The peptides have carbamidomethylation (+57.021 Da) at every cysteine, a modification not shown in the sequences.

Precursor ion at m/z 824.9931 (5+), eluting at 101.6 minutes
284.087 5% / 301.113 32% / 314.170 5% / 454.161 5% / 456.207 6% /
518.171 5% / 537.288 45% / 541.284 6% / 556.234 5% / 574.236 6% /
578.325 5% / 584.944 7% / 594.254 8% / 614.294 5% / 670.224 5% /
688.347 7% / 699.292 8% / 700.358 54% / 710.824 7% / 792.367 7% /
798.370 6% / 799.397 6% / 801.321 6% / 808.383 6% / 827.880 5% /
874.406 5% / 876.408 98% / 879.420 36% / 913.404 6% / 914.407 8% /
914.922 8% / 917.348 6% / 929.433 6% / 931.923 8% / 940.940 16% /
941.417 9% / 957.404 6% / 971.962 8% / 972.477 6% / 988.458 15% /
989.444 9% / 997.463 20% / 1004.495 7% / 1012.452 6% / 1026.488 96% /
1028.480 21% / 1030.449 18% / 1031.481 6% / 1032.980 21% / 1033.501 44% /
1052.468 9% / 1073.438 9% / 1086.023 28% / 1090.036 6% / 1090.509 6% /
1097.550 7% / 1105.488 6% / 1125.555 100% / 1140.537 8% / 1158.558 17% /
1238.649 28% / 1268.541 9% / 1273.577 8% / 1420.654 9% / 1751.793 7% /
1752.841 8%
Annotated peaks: 537.29: y5 | 700.36: y6 +Y | 929.43: y8 +ND | 1158.56: y10 +KT | 1273.58: y11 +D | 1420.65: y12 +F | 710.82: y12++ | 792.37: y13++ +Y | 827.88: y14++ +A | 1751.79: y15 +P | 876.41: y15++ | 940.94: y16++ +E | 997.46: y17++ +L | 1032.98: y18++ +A | 578.33: b5 | 808.38: b7 +DD | 879.42: b8 +A | 1026.49: b9 +F | 1125.56: b10 +V | 1238.65: b11 +I | 456.21: y8-H2O++ | 1012.45: y9-H2O | 1140.54: y10-H2O | 931.92: y16-H2O++ | 988.46: y17-H2O++ | 314.17: internal-ALE | 594.25: internal-PAYFD
ID: IDVLHDDAFVISEEDGSTIALEPAYFDKTNDYPAGHR (confidence 99%)
Modified residues: none | Theoretical neutral mass: 4119.9338 Da | Mass error: -1.1 ppm | Matched intensity: 64% | Taxon: Streptococcus mutans

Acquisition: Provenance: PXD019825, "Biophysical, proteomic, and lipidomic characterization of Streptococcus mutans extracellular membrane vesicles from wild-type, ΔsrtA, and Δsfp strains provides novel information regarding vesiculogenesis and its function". The specimen is from Streptococcus mutans serotype C. Conditions of this sample: material: cytoplasmic membrane; medium: Terleckyj defined medium; genotype: srtA deletion. The enzyme used for digestion was trypsin. The peptides were measured on Q Exactive HF.